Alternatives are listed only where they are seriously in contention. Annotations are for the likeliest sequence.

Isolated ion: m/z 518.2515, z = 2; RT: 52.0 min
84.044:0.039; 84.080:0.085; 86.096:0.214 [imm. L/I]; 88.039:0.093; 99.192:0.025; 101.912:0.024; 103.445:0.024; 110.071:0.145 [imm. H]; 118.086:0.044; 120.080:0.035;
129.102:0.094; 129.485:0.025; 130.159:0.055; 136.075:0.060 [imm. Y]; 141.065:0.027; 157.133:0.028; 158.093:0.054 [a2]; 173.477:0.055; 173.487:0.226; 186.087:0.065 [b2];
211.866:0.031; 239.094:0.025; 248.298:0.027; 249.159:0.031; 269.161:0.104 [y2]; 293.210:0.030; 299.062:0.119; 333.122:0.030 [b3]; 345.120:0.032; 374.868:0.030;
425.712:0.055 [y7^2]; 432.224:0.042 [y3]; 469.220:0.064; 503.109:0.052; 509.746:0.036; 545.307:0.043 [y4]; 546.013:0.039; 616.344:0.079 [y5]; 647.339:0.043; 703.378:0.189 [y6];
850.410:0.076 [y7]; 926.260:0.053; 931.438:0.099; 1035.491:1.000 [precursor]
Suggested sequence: NAM[+15.9949]SALYHI
Est. probability: 0.99
Could also be: none in contention
Modified residues: oxidation on M3; Chemical formula: C45H70N12O14S; Share of listed intensity explained: 58%; Cleavages seen: 6 of 8; Order not fixed by the main ion series: N1-A2, H8-I9

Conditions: Species: Homo sapiens. Recorded for this sample: run type: fraction series; strain: SK-N-MC expressing HLA-A*02:01; material: cells; health: Ewing sarcoma; treatment: untreated; extract: HLA class I peptides (bb7.2 immunoprecipitation); fraction: 5. Enzyme field: none; sample not digested. Data were collected on Orbitrap Fusion.